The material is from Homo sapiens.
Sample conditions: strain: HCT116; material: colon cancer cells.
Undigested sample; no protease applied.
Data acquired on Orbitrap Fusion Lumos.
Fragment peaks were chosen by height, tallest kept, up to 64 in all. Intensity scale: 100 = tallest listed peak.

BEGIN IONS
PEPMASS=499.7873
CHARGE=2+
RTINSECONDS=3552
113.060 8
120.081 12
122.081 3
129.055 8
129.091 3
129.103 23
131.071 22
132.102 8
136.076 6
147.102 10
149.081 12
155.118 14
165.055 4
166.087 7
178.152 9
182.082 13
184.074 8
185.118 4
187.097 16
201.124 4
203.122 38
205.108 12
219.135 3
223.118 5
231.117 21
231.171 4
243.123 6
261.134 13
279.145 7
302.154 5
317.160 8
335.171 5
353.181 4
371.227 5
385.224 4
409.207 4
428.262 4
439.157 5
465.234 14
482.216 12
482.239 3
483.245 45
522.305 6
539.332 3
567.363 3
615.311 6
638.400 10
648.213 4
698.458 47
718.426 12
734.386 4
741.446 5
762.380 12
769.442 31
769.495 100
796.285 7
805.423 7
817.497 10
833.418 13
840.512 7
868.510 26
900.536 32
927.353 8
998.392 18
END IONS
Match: ASLLHPVVY
Confidence: 90%
Next best: nothing close
PTMs: none
Calculated monoisotopic mass: 997.5597 Da
Precursor error: +0.4 ppm
Cleavages seen: 3 of 8
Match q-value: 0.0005
Species: Homo sapiens
Stretches of unproven order: A1-H5, P6-V7
Matched peaks: y1 at 182.08, b7 at 718.43, b8 at 817.50, b5 at 522.31, immonium Y at 136.08